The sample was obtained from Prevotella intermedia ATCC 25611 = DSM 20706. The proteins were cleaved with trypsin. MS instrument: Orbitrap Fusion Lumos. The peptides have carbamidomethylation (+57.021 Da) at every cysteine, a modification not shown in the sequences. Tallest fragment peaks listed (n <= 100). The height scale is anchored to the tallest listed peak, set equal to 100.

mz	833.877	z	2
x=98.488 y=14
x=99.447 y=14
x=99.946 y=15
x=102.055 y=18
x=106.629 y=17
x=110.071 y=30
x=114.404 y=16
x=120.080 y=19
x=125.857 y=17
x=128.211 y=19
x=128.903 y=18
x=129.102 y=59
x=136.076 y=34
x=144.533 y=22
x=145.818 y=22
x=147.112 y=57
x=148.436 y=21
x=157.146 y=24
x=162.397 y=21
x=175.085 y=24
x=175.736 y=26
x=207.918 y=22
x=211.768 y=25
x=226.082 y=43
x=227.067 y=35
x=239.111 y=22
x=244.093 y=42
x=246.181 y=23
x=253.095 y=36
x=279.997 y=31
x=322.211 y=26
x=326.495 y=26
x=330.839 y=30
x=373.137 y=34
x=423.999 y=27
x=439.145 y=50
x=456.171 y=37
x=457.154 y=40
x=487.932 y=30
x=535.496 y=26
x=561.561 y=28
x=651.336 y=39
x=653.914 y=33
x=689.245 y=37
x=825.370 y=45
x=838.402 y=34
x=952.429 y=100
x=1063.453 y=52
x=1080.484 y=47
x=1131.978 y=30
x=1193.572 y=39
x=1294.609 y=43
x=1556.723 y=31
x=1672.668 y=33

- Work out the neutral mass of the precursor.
  The expression (m/z − 1.00728) × 2 evaluates to 1665.739 Da.

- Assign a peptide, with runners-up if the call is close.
  QDETIQDADFEEVK 99%

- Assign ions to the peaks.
  102.055	immonium E
120.080	immonium F
129.102	y1-H2O
147.112	y1
226.082	b2-H2O
227.067	b2-NH3
244.093	b2
246.181	y2
373.137	b3
456.171	b4-H2O
457.154	b4-NH3
651.336	y5
825.370	p-NH3++
952.429	y8
1063.453	y9-NH3
1080.484	y9
1193.572	y10
1294.609	y11

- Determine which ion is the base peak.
  m/z 952.429 is assigned as y8, that is, the last 8 residues (DADFEEVK), charge 1+.

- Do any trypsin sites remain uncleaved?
  Zero.

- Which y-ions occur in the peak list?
  y1, y2, y5, y8, y9, y10 and y11.